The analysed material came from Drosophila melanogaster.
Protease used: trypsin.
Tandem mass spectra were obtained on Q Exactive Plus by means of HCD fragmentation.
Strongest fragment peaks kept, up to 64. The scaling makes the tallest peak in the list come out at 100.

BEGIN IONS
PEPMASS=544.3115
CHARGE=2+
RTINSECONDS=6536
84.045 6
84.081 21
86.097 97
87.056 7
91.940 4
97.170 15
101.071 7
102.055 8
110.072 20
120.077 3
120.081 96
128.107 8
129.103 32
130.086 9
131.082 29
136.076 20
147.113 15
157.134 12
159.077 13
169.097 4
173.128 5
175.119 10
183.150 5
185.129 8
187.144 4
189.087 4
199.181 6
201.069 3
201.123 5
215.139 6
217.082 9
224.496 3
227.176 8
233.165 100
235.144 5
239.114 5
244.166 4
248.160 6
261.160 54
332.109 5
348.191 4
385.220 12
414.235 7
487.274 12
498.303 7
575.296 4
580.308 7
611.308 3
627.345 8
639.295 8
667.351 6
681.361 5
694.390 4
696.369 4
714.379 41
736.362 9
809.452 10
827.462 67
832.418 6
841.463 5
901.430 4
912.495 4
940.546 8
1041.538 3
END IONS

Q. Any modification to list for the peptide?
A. None.

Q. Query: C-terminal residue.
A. K (lysine).

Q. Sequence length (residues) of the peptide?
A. A total of 9 residues.

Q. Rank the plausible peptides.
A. FLLSEIHTK (confidence 99%)

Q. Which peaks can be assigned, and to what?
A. [(84.045, "immonium E-H2O"), (84.081, "immonium K-NH3"), (86.097, "immonium L/I"), (102.055, "immonium E"), (110.072, "immonium H"), (120.081, "immonium F"), (129.103, "y1-H2O"), (130.086, "y1-NH3"), (147.113, "y1"), (173.128, "internal LS-CO"), (189.087, "internal SE-CO"), (199.181, "internal LL-CO"), (201.123, "internal LS"), (217.082, "internal SE"), (227.176, "internal LL"), (233.165, "a2"), (239.114, "internal HT"), (248.160, "y2"), (261.160, "b2"), (385.220, "y3"), (414.235, "y7++"), (498.303, "y4"), (627.345, "y5"), (696.369, "y6-H2O"), (714.379, "y6"), (809.452, "y7-H2O"), (827.462, "y7"), (940.546, "y8")]